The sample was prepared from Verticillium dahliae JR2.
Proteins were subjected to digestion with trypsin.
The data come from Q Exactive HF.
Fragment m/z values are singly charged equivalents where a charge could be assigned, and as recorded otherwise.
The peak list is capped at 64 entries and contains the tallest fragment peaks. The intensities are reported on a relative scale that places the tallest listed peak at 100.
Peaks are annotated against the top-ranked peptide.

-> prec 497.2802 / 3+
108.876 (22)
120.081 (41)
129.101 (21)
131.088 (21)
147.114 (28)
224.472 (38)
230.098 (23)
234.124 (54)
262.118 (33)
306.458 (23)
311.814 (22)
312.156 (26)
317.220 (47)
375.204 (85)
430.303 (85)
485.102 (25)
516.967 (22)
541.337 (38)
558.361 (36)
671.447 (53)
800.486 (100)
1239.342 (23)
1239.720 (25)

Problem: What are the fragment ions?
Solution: 147.114 is y1 +K, 317.220 is y3 +GL, 430.303 is y4 +I, 558.361 is y5 +Q, 671.447 is y6 +L, 800.486 is y7 +E, 262.118 is b2 +NF, 375.204 is b3 +L, 129.101 is y1-H2O, 541.337 is y5-NH3, 234.124 is a2, 120.081 is F immonium

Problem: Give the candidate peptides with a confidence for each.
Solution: NFLESVELQIGLK (0.99)

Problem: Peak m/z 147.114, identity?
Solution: Peak at m/z 147.114, assigned y1: the last residue (K), charge 1+.

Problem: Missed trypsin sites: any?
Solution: Count: 0.

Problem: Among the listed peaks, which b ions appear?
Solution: b2 and b3.